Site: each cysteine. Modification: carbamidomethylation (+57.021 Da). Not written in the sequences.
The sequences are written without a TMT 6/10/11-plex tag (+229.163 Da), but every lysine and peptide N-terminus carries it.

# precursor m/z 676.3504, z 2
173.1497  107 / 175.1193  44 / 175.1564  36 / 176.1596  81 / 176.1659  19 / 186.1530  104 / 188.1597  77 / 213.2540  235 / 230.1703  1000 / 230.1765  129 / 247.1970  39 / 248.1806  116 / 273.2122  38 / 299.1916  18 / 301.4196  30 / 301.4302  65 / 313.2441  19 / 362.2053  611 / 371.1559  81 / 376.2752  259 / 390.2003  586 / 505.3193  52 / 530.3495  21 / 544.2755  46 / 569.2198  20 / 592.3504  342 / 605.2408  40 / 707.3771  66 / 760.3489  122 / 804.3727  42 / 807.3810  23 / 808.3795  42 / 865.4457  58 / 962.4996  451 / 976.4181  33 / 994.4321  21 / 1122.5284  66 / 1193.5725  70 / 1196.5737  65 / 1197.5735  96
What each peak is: 376.2752 is y1 +K, 505.3193 is y2 +E, 592.3504 is y3 +S, 707.3771 is y4 +D, 865.4457 is y6 +GT, 962.4996 is y7 +P, 390.2003 is b1 +C, 544.2755 is b3 +PG, 760.3489 is b5 +TD, 976.4181 is b7 +SE, 362.2053 is a1, 371.1559 is int(PGTD), 230.1703 is cleaved tag
Best hit: CPGTDSEK
How sure: confident
Modifications: only the fixed ones
Monoisotopic mass: 1350.6855 Da
Bond coverage: 7 of 7
Source protein: Glycylpeptide N-tetradecanoyltransferase 2 (Nmt2, O70311)
Taxon: Mus musculus
Observed mass: 1350.686 Da
Order not fixed by the main ion series: none

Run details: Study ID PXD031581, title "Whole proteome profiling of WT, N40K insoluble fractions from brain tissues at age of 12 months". Species sampled: Mus musculus. Sample details: run type: fraction series; material: hippocampus; time: 12 months of age; extract: RIPA-insoluble fraction (8 M urea, 2% SDS); tmt mix: wild type and N40K transgenic; fraction: 28. Enzymatic digestion was performed using trypsin. Tandem mass spectra were obtained on Q Exactive HF by means of HCD fragmentation.